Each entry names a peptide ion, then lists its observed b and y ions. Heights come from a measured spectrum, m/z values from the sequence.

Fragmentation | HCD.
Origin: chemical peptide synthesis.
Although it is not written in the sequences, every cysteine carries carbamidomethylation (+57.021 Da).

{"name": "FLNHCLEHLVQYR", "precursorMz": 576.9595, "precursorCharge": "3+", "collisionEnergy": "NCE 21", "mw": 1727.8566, "msms": [[261.160, 15, "b2"], [393.192, 9, "b6++"], [408.230, 26, "y6++"], [466.241, 9, "y3"], [526.243, 51, "b8++"], [565.309, 47, "y4"], [582.785, 54, "b9++"], [609.308, 27, "y9++"], [632.319, 10, "b10++"], [677.838, 24, "y10++"], [734.859, 100, "y11++"], [791.401, 8, "y12++"], [914.419, 18, "b7"]]}

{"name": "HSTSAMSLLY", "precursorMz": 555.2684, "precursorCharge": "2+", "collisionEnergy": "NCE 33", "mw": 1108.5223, "msms": [[182.081, 100, "y1"], [225.098, 7, "b2"], [295.165, 36, "y2"], [351.647, 15, "b7++"], [484.215, 17, "b5"], [615.255, 21, "b6"], [702.288, 63, "b7"], [815.372, 64, "b8"], [928.456, 20, "b9"]]}

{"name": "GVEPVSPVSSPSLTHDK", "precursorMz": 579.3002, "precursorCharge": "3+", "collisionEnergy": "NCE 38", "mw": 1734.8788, "msms": [[147.113, 57, "y1"], [157.097, 100, "b2"], [200.103, 21, "y3++"], [262.140, 11, "y2"], [286.140, 18, "b3"], [399.199, 49, "y3"], [399.211, 49, "y7++"], [500.246, 31, "y4"], [584.304, 21, "y11++"], [613.330, 20, "y5"], [627.820, 8, "y12++"], [700.362, 22, "y6"], [797.415, 63, "y7"], [884.447, 29, "y8"], [971.479, 62, "y9"], [1070.548, 14, "y10"], [1167.600, 30, "y11"], [1254.632, 16, "y12"]]}

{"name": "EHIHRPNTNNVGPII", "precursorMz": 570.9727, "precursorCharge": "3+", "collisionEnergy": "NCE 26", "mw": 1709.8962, "msms": [[132.102, 15, "y1"], [245.186, 1, "y2"], [267.109, 2, "b2"], [342.239, 4, "y3"], [380.193, 2, "b3"], [399.260, 3, "y4"], [517.252, 1, "b4"], [550.273, 2, "b9++"], [607.295, 20, "b10++"], [656.829, 16, "b11++"], [673.353, 1, "b5"], [685.340, 100, "b12++"], [733.866, 6, "b13++"], [790.408, 28, "b14++"]]}

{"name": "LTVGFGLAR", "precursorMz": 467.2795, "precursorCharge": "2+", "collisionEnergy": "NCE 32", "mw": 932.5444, "msms": [[175.119, 7, "y1"], [215.139, 20, "b2"], [246.156, 2, "y2"], [282.169, 2, "y5++"], [359.240, 2, "y3"], [360.214, 1, "y7++"], [416.262, 20, "y4"], [563.330, 20, "y5"], [620.352, 100, "y6"], [719.420, 93, "y7"], [820.468, 30, "y8"]]}

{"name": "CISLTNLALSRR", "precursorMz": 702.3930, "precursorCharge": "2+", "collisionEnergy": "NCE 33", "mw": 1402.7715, "msms": [[175.119, 100, "y1"], [274.122, 81, "b2"], [331.220, 6, "y2"], [358.232, 6, "y6++"], [361.154, 62, "b3"], [415.254, 6, "y7++"], [418.252, 10, "y3"], [465.778, 12, "y8++"], [474.238, 5, "b4"], [522.320, 12, "y9++"], [531.336, 9, "y4"], [565.836, 36, "y10++"], [575.286, 9, "b5"], [602.373, 19, "y5"], [622.378, 11, "y11++"], [689.329, 4, "b6"], [715.457, 8, "y6"], [802.413, 10, "b7"], [829.500, 17, "y7"], [930.548, 23, "y8"], [1043.632, 7, "y9"], [1130.664, 33, "y10"], [1229.667, 25, "b11"]]}